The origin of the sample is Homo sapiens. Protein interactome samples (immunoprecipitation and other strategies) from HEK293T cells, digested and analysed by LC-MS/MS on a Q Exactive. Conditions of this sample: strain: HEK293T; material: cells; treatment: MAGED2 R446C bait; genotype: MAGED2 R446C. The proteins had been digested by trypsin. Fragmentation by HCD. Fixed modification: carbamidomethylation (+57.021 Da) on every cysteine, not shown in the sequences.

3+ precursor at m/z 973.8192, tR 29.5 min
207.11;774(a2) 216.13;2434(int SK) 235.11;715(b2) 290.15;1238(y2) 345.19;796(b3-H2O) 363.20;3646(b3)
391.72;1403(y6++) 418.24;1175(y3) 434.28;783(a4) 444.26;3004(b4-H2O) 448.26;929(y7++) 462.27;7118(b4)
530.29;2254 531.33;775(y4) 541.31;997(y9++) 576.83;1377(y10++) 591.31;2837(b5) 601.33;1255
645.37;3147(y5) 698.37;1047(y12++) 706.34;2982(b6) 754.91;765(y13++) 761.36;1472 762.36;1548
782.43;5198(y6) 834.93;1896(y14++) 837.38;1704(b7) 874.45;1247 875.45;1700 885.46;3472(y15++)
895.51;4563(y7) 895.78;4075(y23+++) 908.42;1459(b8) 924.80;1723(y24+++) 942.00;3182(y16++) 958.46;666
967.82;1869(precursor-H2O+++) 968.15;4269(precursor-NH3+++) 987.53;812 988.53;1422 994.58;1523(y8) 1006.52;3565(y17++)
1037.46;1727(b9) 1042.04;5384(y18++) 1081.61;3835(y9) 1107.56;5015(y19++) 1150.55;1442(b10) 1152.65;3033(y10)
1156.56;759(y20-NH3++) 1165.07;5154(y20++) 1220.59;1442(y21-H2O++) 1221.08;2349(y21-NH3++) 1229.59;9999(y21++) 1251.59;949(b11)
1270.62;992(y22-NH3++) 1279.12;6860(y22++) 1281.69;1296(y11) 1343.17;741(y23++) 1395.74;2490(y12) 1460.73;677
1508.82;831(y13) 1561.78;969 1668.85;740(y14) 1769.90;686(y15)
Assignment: FSKVEDMAELTCLNEASVLHNLKDR
Conf.: 0.99
PTMs: only the fixed ones | Calculated mass: 2918.4266 Da | Bonds covered: 23 of 24 | Residues the ladder does not order: D24-R25